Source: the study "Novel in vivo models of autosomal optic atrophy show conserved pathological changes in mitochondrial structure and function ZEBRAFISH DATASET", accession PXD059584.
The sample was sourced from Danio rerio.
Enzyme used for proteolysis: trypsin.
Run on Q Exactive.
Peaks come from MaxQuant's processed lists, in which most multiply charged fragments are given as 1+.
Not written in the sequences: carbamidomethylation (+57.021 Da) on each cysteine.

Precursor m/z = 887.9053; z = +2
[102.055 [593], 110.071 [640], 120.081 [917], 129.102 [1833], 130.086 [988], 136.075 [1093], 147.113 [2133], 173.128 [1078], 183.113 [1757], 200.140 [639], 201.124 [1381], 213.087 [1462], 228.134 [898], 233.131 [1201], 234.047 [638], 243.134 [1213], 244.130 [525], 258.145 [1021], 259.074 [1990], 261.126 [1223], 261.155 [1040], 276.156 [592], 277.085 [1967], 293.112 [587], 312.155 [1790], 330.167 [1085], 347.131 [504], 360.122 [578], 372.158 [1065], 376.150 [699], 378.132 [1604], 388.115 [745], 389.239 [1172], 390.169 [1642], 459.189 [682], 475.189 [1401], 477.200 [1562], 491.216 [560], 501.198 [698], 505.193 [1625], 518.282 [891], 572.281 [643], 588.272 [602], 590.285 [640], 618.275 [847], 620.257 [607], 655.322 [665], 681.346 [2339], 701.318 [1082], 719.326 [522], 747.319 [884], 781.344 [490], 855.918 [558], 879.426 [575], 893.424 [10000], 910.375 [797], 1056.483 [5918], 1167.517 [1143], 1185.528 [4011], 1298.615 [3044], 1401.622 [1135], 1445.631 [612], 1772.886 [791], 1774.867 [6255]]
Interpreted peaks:
* 147.113 = y1+
* 276.156 = y2+
* 389.239 = y3+
* 518.282 = y4+
* 681.346 = y5+
* 893.424 = y7+
* 1056.483 = y8+
* 1185.528 = y9+
* 1298.615 = y10+
* 201.124 = b2+
* 330.167 = b3+
* 477.200 = b4+
* 590.285 = b5+
* 719.326 = b6+
* 129.102 = y1-H2O+
* 130.086 = y1-NH3+
* 258.145 = y2-H2O+
* 1167.517 = y9-H2O+
* 183.113 = b2-H2O+
* 312.155 = b3-H2O+
* 459.189 = b4-H2O+
* 572.281 = b5-H2O+
* 701.318 = b6-H2O+
* 173.128 = a2+
* 213.087 = int. PD
* 233.131 = int. M(+15.99)L-CO
* 243.134 = int. LE
* 259.074 = int. EM(+15.99)-H2O
* 261.126 = int. M(+15.99)L
* 277.085 = int. EM(+15.99)
* 293.112 = int. EY
* 360.122 = int. TEM(+15.99)-H2O
* 372.158 = int. EM(+15.99)L-H2O
* 376.150 = int. YPD
* 378.132 = int. TEM(+15.99)
* 390.169 = int. EM(+15.99)L
* 491.216 = int. TEM(+15.99)L
* 505.193 = int. EYPD
* 618.275 = int. PDYEL
* 747.319 = int. PDYELE
* 102.055 = imm E
* 136.075 = imm Y
Potential peptides:
1. VTEM(+15.99)LEYPDYELEK, 0.99
Modified residues: oxidation on M4 | Precursor mass error: -3.3 ppm | Bonds covered: 11 of 13 | From protein: Titin isoform X1 (ttn.2, A0AC58GHF7) | Residues: 28823-28836 | Species: Danio rerio | Observed mass: 1773.796 Da | Residues the ladder does not order: V1-T2, P8-D9